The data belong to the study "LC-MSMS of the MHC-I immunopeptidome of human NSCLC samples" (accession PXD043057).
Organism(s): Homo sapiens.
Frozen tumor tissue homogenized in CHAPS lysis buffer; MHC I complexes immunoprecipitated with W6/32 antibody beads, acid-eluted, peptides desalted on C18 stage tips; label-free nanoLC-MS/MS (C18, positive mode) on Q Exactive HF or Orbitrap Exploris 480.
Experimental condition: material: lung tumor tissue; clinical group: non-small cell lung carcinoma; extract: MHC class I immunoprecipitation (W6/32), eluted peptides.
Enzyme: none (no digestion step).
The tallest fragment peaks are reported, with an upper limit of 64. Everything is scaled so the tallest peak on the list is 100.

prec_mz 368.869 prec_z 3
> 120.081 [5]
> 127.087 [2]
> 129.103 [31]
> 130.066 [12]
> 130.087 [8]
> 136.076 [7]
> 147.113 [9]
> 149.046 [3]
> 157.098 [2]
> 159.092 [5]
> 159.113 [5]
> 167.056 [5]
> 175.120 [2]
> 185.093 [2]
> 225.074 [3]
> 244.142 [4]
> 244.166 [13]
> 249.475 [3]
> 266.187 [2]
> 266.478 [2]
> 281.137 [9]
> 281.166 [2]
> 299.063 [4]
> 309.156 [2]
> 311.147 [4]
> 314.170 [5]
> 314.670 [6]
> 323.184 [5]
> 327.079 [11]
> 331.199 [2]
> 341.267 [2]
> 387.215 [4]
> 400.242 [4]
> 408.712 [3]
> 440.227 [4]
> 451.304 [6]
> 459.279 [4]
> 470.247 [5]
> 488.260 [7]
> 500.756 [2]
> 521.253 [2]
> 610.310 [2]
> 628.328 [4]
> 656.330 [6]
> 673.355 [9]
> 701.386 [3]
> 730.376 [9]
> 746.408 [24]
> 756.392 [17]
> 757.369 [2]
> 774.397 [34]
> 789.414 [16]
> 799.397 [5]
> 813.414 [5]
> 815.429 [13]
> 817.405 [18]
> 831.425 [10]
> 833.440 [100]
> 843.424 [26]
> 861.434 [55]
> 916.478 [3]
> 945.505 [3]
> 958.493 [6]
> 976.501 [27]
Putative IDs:
* RSRSWTSPK (high, 99%)
Mods: none; Elemental formula: C47H77N17O14; Monoisotopic mass: 1103.5836 Da; Cleavages seen: 6 of 8; Species: Homo sapiens; Measured neutral mass: 1103.585 Da
Labelled peaks:
> 120.081 [5] [?]
> 127.087 [2] [?]
> 129.103 [31] [y1-18]
> 130.066 [12] [?]
> 130.087 [8] [y1-17]
> 136.076 [7] [?]
> 147.113 [9] [y1]
> 149.046 [3] [?]
> 157.098 [2] [y3-18^2]
> 159.092 [5] [W immonium]
> 159.113 [5] [?]
> 167.056 [5] [?]
> 175.120 [2] [?]
> 185.093 [2] [?]
> 225.074 [3] [?]
> 244.142 [4] [b2]
> 244.166 [13] [y2]
> 249.475 [3] [?]
> 266.187 [2] [?]
> 266.478 [2] [?]
> 281.137 [9] [?]
> 281.166 [2] [?]
> 299.063 [4] [?]
> 309.156 [2] [?]
> 311.147 [4] [?]
> 314.170 [5] [y3-17]
> 314.670 [6] [?]
> 323.184 [5] [?]
> 327.079 [11] [?]
> 331.199 [2] [y3]
> 341.267 [2] [?]
> 387.215 [4] [?]
> 400.242 [4] [b3]
> 408.712 [3] [?]
> 440.227 [4] [?]
> 451.304 [6] [?]
> 459.279 [4] [?]
> 470.247 [5] [b4-17]
> 488.260 [7] [?]
> 500.756 [2] [?]
> 521.253 [2] [?]
> 610.310 [2] [?]
> 628.328 [4] [?]
> 656.330 [6] [b5-17]
> 673.355 [9] [b5]
> 701.386 [3] [?]
> 730.376 [9] [?]
> 746.408 [24] [a6]
> 756.392 [17] [b6-18]
> 757.369 [2] [?]
> 774.397 [34] [b6]
> 789.414 [16] [?]
> 799.397 [5] [?]
> 813.414 [5] [?]
> 815.429 [13] [?]
> 817.405 [18] [?]
> 831.425 [10] [?]
> 833.440 [100] [a7]
> 843.424 [26] [b7-18]
> 861.434 [55] [b7]
> 916.478 [3] [?]
> 945.505 [3] [?]
> 958.493 [6] [b8]
> 976.501 [27] [?]